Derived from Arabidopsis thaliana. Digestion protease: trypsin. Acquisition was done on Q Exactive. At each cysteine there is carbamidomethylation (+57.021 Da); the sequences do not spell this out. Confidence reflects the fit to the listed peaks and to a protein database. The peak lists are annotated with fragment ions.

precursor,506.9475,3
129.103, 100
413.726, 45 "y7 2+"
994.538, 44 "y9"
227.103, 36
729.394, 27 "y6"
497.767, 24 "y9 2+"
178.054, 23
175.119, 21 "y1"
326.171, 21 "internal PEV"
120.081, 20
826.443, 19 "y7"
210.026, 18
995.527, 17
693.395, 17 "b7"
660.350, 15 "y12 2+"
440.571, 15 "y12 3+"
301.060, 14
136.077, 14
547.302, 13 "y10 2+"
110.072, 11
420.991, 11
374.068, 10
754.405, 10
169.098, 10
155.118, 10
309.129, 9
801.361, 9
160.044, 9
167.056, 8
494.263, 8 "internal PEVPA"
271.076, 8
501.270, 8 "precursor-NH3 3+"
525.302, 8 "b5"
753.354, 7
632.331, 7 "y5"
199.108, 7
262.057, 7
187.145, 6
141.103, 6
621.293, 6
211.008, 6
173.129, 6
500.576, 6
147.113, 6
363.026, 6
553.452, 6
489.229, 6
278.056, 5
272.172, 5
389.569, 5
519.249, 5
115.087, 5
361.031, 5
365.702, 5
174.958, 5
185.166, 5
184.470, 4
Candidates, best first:
- KAPEVPAPPKEAER - 0.99
Formula: C67H111N19O21
Calculated mass: 1517.8202 Da
Share of listed intensity explained: 38%
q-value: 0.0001
Precursor neutral mass: 1517.821 Da
Order not shown by the fragments: K1-A2, P3-E4, P6-A7, K10-E13